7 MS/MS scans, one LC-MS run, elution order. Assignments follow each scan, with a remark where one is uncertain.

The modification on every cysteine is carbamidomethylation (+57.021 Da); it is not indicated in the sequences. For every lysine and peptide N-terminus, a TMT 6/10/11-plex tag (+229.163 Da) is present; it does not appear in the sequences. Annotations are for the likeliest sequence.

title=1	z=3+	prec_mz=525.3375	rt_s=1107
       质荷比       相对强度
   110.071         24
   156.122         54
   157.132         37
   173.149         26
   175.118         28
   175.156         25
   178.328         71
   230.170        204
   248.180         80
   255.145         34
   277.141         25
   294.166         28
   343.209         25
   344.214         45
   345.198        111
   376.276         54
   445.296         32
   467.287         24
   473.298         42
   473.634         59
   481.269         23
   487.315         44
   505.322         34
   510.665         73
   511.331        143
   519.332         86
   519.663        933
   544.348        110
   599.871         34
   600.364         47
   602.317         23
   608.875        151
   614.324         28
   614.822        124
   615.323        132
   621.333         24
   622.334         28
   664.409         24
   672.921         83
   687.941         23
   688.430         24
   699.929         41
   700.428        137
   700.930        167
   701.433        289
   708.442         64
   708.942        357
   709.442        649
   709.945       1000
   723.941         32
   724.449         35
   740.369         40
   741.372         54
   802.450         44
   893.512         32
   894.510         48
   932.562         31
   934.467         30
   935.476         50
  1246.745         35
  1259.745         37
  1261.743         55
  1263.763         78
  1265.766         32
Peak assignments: no assignments
Likeliest peptide: not identified

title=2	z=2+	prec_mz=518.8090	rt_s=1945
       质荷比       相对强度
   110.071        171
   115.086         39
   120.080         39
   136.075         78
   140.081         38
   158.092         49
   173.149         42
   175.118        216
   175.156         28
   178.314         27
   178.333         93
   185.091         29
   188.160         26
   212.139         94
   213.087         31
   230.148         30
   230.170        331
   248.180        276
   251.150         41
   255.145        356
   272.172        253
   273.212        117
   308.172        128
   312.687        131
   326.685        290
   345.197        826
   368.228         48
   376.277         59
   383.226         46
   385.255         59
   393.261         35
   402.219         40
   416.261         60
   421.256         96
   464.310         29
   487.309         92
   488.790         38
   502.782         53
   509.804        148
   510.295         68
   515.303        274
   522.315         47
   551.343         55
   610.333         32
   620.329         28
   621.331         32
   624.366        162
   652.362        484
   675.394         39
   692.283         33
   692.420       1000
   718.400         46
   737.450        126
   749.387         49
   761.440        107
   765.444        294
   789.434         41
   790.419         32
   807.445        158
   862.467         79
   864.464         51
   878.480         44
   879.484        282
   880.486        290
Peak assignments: no assignments
Likeliest peptide: unidentified

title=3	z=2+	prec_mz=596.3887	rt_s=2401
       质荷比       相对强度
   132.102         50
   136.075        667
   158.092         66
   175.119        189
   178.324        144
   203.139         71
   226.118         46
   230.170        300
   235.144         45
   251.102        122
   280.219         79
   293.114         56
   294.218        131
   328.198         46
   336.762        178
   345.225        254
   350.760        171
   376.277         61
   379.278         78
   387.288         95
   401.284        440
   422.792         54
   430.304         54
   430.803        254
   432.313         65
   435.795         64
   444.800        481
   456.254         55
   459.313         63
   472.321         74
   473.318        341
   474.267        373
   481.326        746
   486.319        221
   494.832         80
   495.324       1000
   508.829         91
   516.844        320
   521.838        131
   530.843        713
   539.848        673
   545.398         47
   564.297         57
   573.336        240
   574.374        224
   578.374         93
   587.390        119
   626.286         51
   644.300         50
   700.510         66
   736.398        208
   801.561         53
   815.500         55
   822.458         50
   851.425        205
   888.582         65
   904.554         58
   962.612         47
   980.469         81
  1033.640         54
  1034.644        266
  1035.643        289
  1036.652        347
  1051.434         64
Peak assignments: 132.102 = y1; 203.139 = y2; 700.510 = b2; 801.561 = b3; 444.800 = b4(2+); 495.324 = b5(2+); 530.843 = b6(2+); 435.795 = b4-H2O(2+); 486.319 = b5-H2O(2+); 521.838 = b6-H2O(2+); 587.390 = parent-H2O(2+); 230.170 = intact tag
Likeliest peptide: KITSTAL
How sure: about even, 50%

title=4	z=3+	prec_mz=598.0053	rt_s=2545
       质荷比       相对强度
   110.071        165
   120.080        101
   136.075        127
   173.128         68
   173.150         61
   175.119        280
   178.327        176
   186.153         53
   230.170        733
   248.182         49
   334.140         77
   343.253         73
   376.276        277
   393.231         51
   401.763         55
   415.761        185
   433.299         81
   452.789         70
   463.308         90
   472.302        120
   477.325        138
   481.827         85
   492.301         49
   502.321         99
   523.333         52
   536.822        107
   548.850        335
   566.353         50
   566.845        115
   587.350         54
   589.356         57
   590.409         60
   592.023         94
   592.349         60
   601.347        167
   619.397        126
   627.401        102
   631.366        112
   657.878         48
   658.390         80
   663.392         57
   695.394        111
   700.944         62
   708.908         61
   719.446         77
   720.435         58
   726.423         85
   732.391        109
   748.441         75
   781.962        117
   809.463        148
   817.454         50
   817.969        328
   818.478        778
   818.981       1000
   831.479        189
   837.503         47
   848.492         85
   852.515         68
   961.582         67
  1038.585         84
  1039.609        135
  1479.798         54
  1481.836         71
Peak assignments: 175.119 = y1; 732.391 = y10(2+); 452.789 = b4(2+); 502.321 = b5(2+); 566.845 = b6(2+); 631.366 = b7(2+); 695.394 = b8(2+); 230.170 = intact tag
Likeliest peptide: VKMSVEEQIDR
How sure: highly likely, 85%
Probable co-eluting peptide: NKEIEELTK (3+, m/z 597.70): 376.276 = y1; 477.325 = y2; 590.409 = y3; 719.446 = y4; 848.492 = y5; 961.582 = y6

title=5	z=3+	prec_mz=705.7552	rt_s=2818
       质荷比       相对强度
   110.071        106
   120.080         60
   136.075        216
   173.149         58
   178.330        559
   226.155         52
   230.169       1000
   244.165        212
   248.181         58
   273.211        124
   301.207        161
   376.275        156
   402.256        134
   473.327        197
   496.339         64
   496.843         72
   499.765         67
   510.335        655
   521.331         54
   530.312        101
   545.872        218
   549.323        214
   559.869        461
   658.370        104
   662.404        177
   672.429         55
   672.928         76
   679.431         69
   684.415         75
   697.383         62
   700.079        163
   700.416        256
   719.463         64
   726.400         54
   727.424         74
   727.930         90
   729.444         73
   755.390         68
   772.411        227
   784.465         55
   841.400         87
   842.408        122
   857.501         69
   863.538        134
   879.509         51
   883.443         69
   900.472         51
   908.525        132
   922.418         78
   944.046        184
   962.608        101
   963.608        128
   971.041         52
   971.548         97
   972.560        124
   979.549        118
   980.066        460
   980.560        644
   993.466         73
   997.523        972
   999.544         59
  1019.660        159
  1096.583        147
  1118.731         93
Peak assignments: no assignments
Likeliest peptide: no confident match

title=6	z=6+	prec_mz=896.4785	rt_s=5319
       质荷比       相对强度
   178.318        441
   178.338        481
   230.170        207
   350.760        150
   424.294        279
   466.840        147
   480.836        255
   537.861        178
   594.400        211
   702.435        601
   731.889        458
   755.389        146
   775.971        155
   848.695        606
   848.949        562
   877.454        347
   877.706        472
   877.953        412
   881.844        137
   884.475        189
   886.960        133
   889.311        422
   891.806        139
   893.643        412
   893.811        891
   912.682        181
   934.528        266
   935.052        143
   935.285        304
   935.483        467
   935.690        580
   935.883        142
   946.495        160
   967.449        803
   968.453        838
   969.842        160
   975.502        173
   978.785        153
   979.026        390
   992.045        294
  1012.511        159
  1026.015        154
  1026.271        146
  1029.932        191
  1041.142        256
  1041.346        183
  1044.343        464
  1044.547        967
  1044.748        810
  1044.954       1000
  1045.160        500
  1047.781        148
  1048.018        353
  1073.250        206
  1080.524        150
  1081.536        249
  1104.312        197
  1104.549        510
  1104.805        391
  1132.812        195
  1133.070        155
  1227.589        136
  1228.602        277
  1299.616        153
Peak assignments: no assignments
Likeliest peptide: unidentified

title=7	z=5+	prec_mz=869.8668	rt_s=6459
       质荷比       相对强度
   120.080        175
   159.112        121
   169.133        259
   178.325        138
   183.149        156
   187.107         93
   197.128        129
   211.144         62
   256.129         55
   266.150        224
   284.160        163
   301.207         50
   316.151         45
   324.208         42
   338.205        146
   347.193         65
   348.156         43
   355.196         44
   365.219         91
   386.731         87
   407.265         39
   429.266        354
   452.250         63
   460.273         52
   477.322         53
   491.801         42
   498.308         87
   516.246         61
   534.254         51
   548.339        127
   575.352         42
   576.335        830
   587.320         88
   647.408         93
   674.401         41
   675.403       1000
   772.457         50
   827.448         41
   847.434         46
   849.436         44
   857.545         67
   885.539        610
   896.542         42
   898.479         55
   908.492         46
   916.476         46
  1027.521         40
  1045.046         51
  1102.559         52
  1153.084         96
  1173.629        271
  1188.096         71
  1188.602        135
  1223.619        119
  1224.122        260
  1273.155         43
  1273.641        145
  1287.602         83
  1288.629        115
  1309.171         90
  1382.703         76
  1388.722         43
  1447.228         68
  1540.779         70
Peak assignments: no assignments
Likeliest peptide: none found

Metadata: Sample species: Homo sapiens. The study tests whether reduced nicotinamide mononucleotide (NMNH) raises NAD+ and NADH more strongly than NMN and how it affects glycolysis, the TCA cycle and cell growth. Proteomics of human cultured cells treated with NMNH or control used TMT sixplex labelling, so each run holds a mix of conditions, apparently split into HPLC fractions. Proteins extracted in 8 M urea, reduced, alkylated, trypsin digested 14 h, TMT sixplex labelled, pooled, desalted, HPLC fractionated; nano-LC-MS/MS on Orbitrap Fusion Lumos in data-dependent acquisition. Conditions of this sample: material: cultured cells. The proteins underwent trypsin digestion. Instrument: Orbitrap Fusion Lumos, HCD.